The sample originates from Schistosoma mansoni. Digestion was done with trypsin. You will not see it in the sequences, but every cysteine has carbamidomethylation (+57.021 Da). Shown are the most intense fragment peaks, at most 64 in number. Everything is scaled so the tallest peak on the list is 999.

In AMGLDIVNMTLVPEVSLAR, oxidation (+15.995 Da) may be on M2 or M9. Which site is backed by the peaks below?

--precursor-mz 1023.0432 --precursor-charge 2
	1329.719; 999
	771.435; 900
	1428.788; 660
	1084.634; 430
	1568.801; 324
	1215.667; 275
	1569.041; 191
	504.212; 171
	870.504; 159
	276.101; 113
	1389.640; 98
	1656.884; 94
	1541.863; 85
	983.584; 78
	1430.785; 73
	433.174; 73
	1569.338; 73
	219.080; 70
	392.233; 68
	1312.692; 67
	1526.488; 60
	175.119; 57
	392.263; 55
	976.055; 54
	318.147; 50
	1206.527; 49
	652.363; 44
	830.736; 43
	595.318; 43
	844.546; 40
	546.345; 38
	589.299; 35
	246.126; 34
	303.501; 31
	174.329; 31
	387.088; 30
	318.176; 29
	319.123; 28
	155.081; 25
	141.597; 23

The site is M2: AM(ox)GLDIVNMTLVPEVSLAR. There is a fit between y11 at 1215.667, y12 at 1329.719 and y13 at 1428.788 and M2, and none between y11 at 1215.667, y12 at 1329.719 and y13 at 1428.788 and M9.

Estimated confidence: secure, 99%
Peak assignments: y1 = 175.119, y7 = 771.435, y8 = 870.504, y9 = 983.584, y10 = 1084.634, y11 = 1215.667, y12 = 1329.719, y13 = 1428.788, y14 = 1541.863, y15 = 1656.884, b2 = 219.080, b3 = 276.101, b5 = 504.212, y12-NH3 = 1312.692, b2-CH4SO = 155.081, b7-CH4SO = 652.363, internal M(ox)GL = 318.147, internal M(ox)GLD = 433.174